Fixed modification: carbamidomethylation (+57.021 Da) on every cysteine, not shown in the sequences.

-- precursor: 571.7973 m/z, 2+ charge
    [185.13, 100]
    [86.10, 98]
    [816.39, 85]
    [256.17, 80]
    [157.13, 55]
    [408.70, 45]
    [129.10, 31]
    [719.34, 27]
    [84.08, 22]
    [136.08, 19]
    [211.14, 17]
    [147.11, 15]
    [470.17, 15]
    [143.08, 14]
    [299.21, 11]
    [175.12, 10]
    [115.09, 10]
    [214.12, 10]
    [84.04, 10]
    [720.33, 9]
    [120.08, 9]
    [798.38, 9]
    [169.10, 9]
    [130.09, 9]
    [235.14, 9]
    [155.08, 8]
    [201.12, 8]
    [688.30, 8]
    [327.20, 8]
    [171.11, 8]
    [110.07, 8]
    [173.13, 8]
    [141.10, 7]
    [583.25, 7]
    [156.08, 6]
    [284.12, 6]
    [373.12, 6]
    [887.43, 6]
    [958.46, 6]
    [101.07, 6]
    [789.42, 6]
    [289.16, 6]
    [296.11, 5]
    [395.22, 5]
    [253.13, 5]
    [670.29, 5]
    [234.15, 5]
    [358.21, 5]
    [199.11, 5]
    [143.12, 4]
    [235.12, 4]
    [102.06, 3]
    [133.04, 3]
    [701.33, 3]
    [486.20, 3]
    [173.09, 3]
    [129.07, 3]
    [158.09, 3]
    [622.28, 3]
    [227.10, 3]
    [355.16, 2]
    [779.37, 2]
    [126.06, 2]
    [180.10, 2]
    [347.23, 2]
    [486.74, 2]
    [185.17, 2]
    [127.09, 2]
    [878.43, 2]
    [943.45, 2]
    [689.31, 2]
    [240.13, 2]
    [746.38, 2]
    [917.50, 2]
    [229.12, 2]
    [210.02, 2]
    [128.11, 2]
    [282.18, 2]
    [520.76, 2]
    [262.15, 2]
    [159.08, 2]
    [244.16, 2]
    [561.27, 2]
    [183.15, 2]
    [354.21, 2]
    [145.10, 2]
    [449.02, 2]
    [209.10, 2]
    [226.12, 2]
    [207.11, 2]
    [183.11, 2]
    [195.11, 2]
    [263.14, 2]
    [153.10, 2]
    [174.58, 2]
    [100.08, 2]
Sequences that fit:
#1 LAAAPPCDLSK - 99%
PTMs: only the fixed ones
Molecular formula: C49H83N13O16S
Theoretical neutral mass: 1141.5801 Da
Explained intensity: 74%
Bond coverage: 8 of 10
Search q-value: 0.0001
Organism: Phaeocystis antarctica
Measured neutral mass: 1141.580 Da
Stretches of unproven order: L1-A2, C7-D8
Fragment assignments: 84.08 [imm(K-NH3)], 86.10 [imm(L/I)], 115.09 [AA-CO internal], 129.10 [y1-H2O], 130.09 [y1-NH3], 133.04 [imm(C(cam))], 141.10 [AP-CO internal], 143.08 [AA internal], 147.11 [y1], 157.13 [a2], 169.10 [AP internal], 173.13 [LS-CO internal], 183.11 [LS-H2O internal], 185.13 [b2], 195.11 [PP internal], 201.12 [LS internal], 214.12 [AAA internal], 229.12 [DL internal], 234.15 [y2], 240.13 [AAP internal], 256.17 [b3], 299.21 [a4], 327.20 [b4], 347.23 [y3], 373.12 [PCD internal], 408.70 [y7^2], 470.17 [PPCD internal], 486.20 [PCDL internal], 583.25 [PPCDL internal], 622.28 [y5], 670.29 [PPCDLS internal], 701.33 [y6-H2O], 719.34 [y6], 798.38 [y7-H2O], 816.39 [y7], 887.43 [y8], 958.46 [y9]

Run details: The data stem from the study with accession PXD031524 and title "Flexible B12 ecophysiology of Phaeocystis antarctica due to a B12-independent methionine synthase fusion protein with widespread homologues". Material from Phaeocystis antarctica was analysed. Enzyme used for proteolysis: trypsin. MS/MS acquired on Q Exactive.